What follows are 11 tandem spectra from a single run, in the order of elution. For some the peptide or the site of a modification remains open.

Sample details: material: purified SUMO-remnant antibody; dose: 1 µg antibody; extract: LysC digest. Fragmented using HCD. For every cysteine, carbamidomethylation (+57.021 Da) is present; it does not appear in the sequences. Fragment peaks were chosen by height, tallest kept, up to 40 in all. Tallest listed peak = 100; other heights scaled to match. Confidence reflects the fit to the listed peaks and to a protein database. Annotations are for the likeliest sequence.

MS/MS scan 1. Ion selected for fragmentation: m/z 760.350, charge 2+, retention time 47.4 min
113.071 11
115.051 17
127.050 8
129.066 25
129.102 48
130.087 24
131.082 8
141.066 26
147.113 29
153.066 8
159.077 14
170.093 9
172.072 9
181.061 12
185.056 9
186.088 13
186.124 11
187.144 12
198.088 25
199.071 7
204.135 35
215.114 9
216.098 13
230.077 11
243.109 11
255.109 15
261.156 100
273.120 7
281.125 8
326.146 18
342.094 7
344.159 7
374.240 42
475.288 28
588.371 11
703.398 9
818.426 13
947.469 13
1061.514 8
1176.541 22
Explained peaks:
y1 +K: 147.113
y2 +G: 204.135
y3 +G: 261.156
y4 +L: 374.240
y5 +T: 475.288
y6 +L: 588.371
y7 +D: 703.398
y8 +D: 818.426
y9 +E: 947.469
y10 +N: 1061.514
y11 +N[+0.9840]: 1176.541
b2 +AG: 129.066
b3 +G: 186.088
b4 +G: 243.109
b5 +T: 344.159
y1-H2O: 129.102
y1-NH3: 130.087
y2-H2O: 186.124
b5-H2O: 326.146
a4: 215.114
internal-GG: 115.051
internal-GT-CO: 131.082
internal-GT-H2O: 141.066
internal-GT: 159.077
internal-GGG: 172.072
internal-GGT-H2O: 198.088
internal-GGT: 216.098
internal-N[+0.9840]N: 230.077
internal-GGGT: 273.120
Hits:
* AGGGTN[+0.9840]NEDDLTLGGK 95%
Cleavages seen: 14 of 15 | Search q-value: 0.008 | Observed mass: 1518.685 Da

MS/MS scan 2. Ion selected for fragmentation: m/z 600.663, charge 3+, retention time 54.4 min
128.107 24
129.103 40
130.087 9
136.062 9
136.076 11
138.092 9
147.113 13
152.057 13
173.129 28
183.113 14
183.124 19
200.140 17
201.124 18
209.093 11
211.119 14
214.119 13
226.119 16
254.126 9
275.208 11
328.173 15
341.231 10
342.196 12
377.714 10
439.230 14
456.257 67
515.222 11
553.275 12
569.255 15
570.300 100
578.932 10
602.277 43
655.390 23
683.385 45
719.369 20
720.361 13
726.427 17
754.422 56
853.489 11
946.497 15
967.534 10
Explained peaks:
y1 +K: 147.113
y2 +K: 275.208
y6: 719.369
y8 +NL: 946.497
b3 +RAI: 341.231
b4 +D: 456.257
b5 +N: 570.300
b6 +L: 683.385
b6^2+: 342.196
b7 +A: 754.422
b7^2+: 377.714
b8 +V: 853.489
b9 +N: 967.534
y1-H2O: 129.103
y1-NH3: 130.087
b2-NH3: 211.119
b4-NH3: 439.230
b5-NH3: 553.275
a6: 655.390
a7: 726.427
internal-LS-CO: 173.129
internal-LS-H2O: 183.113
internal-LS: 201.124
internal-VN: 214.119
Hits:
* RAIDNLAVNLSNENKK via the M+1 peak 99%
Cleavages seen: 10 of 15 | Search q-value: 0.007 | Observed mass: 1798.967 Da (M+1 peak)

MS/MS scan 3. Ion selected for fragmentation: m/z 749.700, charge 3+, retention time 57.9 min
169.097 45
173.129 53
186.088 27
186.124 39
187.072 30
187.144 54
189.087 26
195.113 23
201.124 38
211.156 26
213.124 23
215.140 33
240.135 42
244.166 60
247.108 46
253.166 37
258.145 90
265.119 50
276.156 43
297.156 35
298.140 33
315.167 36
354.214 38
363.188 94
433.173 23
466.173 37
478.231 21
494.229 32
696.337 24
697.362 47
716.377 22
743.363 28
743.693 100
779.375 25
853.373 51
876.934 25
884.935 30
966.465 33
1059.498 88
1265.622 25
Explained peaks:
y2 +EK: 276.156
y3 +S: 363.188
y4 +M: 494.229
y8: 853.373
y16^2+: 884.935
y17^2+ +Y: 966.465
y19^2+ +GE: 1059.498
b2 +KG: 186.124
b3 +E: 315.167
b4 +Y: 478.231
b12^2+: 697.362
b16^2+: 876.934
y2-H2O: 258.145
b2-NH3: 169.097
b3-H2O: 297.156
b3-NH3: 298.140
precursor-H2O^3+: 743.363
precursor-NH3^3+: 743.693
internal-TV-CO: 173.129
internal-GQ: 186.088
internal-GE: 187.072
internal-TL-CO: 187.144
internal-TV: 201.124
internal-TL: 215.140
internal-YT-H2O: 247.108
internal-YT: 265.119
internal-VMDS: 433.173
Hits:
* KGEYTVTLRVMDSSGQMSEK via the M+1 peak 90%
Cleavages seen: 8 of 19 | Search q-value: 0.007 | Observed mass: 2246.078 Da (M+1 peak)

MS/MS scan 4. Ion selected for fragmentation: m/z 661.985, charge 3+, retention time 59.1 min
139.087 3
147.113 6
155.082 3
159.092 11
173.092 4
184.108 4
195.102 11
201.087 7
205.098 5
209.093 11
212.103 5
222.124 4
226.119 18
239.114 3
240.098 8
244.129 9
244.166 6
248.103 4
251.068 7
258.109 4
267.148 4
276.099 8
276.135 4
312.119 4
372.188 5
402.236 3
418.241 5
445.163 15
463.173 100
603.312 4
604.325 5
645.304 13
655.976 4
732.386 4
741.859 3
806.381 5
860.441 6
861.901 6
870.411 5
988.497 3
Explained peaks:
y1 +K: 147.113
y3 +RD: 418.241
y4 +W: 604.325
y5 +Q: 732.386
y6 +Q: 860.441
y7 +Q: 988.497
y11^2+: 741.859
y12^2+ +E: 806.381
y13^2+ +Q: 870.411
b2 +DK: 244.129
b3 +Q: 372.188
y13-NH3^2+: 861.901
b2-H2O: 226.119
precursor-NH3^3+: 655.976
W immonium: 159.092
Hits:
* DKQEAEFFQQQWRDK via the M+1 peak 99%
Cleavages seen: 9 of 14 | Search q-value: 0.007 | Observed mass: 1982.933 Da (M+1 peak)

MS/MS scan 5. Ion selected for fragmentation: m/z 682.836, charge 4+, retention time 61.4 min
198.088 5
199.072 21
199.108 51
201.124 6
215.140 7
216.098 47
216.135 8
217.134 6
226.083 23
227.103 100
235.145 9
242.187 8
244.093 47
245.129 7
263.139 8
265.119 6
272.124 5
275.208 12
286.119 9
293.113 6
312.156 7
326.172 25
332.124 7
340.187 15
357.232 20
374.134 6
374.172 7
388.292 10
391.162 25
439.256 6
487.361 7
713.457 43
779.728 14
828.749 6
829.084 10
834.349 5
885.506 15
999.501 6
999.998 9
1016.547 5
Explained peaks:
y2 +KK: 275.208
y3 +L: 388.292
y4 +V: 487.361
y6 +PE: 713.457
y6^2+: 357.232
y8 +GD: 885.506
y9 +M: 1016.547
y18^2+: 999.501
y21^3+ +PEI: 779.728
y22^3+ +F: 828.749
b2 +NE: 244.093
b3 +F: 391.162
b2-H2O: 226.083
b3-NH3: 374.134
a2: 216.098
internal-PE-CO: 199.108
internal-IS: 201.124
internal-SK: 216.135
internal-FP-CO: 217.134
internal-PE: 227.103
internal-LK: 242.187
internal-FP: 245.129
internal-YE-CO: 265.119
internal-YE: 293.113
internal-PEV: 326.172
internal-PEI: 340.187
internal-EFP: 374.172
internal-PEVL: 439.256
y22^3+ M+1: 829.084
y18^2+ M+1: 999.998
Hits:
* NEFPEISTTSKYEANMGDPEVLKK via the M+1 peak 90%
Cleavages seen: 9 of 23 | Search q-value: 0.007 | Observed mass: 2727.315 Da (M+1 peak)

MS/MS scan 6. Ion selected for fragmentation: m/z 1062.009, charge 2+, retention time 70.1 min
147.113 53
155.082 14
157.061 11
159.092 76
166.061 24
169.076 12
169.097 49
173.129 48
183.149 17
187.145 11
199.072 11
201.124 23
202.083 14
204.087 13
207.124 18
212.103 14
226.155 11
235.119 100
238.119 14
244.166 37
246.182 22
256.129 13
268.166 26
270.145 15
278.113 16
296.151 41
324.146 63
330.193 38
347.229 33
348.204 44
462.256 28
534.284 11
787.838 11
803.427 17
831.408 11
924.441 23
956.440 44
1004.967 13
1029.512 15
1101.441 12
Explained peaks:
y1 +K: 147.113
y2 +V: 246.182
y3 +T: 347.229
y4 +D: 462.256
y15^2+: 956.440
y16^2+ +P: 1004.967
b3 +IPH: 348.204
b4 +W: 534.284
y15-CH4SO^2+: 924.441
b3-H2O: 330.193
a2: 183.149
precursor-CH4SO^2+: 1029.512
W immonium: 159.092
Hits:
* IPHWTM[+15.9949]QSWYNSIDTVK via the M+1 peak 99%
Cleavages seen: 8 of 16 | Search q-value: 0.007 | Observed mass: 2122.003 Da (M+1 peak)

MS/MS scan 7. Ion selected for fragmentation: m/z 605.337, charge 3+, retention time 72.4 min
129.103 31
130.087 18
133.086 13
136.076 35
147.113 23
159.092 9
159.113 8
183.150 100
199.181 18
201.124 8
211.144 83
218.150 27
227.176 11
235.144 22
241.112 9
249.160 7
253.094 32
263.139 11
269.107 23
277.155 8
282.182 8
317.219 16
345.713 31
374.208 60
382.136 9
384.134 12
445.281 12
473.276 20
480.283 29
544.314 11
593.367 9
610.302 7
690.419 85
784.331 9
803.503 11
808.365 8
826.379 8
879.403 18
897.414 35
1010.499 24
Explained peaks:
y1 +K: 147.113
y2 +A: 218.150
y3 +V: 317.219
y3^2+: 159.113
y4 +Y: 480.283
y5 +I: 593.367
y6 +P: 690.419
y6^2+: 345.713
y7 +I: 803.503
b2 +IL: 227.176
b5 +MHD: 610.302
b7 +ES: 826.379
b8 +A: 897.414
b9 +I: 1010.499
y1-H2O: 129.103
y1-NH3: 130.087
y2-NH3: 201.124
b7-H2O: 808.365
b8-H2O: 879.403
a2: 199.181
internal-IP-CO: 183.150
internal-IP: 211.144
internal-YV-CO: 235.144
internal-MH-CO: 241.112
internal-IY-CO: 249.160
internal-HD: 253.094
internal-YV: 263.139
internal-MH: 269.107
internal-IY: 277.155
internal-PIY: 374.208
internal-HDE: 382.136
internal-MHD: 384.134
internal-PIYV: 473.276
internal-PIYVA: 544.314
Y immonium: 136.076
Hits:
* ILMHDESAIIPIYVAK via the M+1 peak 99%
Cleavages seen: 11 of 15 | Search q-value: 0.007 | Observed mass: 1812.989 Da (M+1 peak)

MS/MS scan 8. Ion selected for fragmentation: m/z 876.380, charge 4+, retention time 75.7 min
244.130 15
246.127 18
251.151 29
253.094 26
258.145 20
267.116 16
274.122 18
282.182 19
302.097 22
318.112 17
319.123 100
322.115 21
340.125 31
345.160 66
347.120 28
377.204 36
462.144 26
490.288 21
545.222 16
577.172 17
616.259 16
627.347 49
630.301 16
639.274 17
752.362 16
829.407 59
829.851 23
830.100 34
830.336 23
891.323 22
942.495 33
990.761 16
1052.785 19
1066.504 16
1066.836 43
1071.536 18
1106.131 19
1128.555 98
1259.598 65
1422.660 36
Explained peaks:
y3 +TEK: 377.204
y4 +L: 490.288
y5 +H: 627.347
y7 +SD: 829.407
y8 +I: 942.495
y9 +E: 1071.536
y10 +G: 1128.555
y11 +M: 1259.598
y11^2+: 630.301
y12 +Y: 1422.660
y26^3+: 990.761
y27^3+ +W: 1052.785
y28^3+ +C: 1106.131
y28^4+: 829.851
b3 +AIC: 345.160
y2-H2O: 258.145
internal-DK: 244.130
internal-IC-CO: 246.127
internal-HL: 251.151
internal-DH: 253.094
internal-IC: 274.122
internal-N[+0.9840]GE: 302.097
internal-MGE: 318.112
internal-CW-CO: 319.123
internal-SDH-H2O: 322.115
internal-SDH: 340.125
internal-CW: 347.120
internal-CWD: 462.144
internal-CWDD: 577.172
y28^4+ M+1: 830.100
Hits:
* AICWDDSNLDKN[+0.9840]GEADCLYMGEISDHLTEK via the M+2 peak 75%
* AICWDDSN[+0.9840]LDKNGEADCLYMGEISDHLTEK via the M+2 peak 15%
Observed mass: 3501.491 Da (M+2 peak)

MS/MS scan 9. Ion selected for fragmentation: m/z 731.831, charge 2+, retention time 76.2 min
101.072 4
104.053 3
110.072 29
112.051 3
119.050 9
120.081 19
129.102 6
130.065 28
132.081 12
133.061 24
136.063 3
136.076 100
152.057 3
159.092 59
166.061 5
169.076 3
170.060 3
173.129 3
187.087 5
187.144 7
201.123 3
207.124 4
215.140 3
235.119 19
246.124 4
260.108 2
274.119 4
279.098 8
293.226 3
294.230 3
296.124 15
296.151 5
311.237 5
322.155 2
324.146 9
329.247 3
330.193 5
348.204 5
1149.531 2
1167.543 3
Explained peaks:
y1 +N: 133.061
y2 +Y: 296.124
b3 +IPH: 348.204
b9: 1167.543
y2-NH3: 279.098
b3-H2O: 330.193
b9-H2O: 1149.531
internal-PH-CO: 207.124
internal-PH: 235.119
internal-SW-CO: 246.124
internal-MQ: 260.108
internal-SW: 274.119
internal-HW-CO: 296.151
internal-HW: 324.146
Q immonium: 101.072
M immonium: 104.053
H immonium: 110.072
Y immonium: 136.076
W immonium: 159.092
Hits:
* IPHWTMQSWYN 45%
* none of these 55%
Observed mass: 1461.647 Da

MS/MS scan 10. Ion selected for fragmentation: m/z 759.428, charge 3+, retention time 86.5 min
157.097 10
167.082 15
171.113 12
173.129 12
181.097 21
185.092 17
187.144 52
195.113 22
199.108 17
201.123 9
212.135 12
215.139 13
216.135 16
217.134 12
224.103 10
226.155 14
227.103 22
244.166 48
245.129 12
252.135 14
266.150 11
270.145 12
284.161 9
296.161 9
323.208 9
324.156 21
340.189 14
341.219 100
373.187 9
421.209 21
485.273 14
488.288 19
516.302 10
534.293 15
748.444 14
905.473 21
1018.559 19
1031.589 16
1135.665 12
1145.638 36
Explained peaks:
y9: 1135.665
b2 +TL: 215.139
a2: 187.144
Hits:
* TLQALEFHTVPFQLLARYK via the M+1 peak 45%
* none of these 55%
Observed mass: 2275.262 Da (M+1 peak)

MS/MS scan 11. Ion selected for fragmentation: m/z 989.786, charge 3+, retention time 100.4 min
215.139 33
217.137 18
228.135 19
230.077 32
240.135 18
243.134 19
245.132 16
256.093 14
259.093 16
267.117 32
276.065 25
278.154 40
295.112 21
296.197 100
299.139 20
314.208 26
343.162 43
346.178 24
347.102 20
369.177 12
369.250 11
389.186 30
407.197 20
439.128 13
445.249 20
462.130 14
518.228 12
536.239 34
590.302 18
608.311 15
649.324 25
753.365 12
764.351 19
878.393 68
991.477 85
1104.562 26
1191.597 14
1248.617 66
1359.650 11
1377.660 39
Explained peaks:
y2 +MK: 278.154
y3 +E: 407.197
y4 +E: 536.239
y5 +I: 649.324
y6 +D: 764.351
y7 +N: 878.393
y8 +L: 991.477
y9 +L: 1104.562
y10 +S: 1191.597
y11 +G: 1248.617
y12 +E: 1377.660
b3 +VTI: 314.208
y3-H2O: 389.186
y4-H2O: 518.228
y12-H2O: 1359.650
b3-H2O: 296.197
internal-TI: 215.139
internal-NL: 228.135
internal-DN: 230.077
internal-LE: 243.134
internal-EE: 259.093
internal-CD: 276.065
internal-LND: 343.162
internal-CDA: 347.102
internal-YCD: 439.128
internal-CDAD: 462.130
Hits:
* VTIM[+15.9949]YYCDADNNLEGSLLNDIEEMK via the M+1 peak 80%
* none of these 20%
Observed mass: 2966.336 Da (M+1 peak)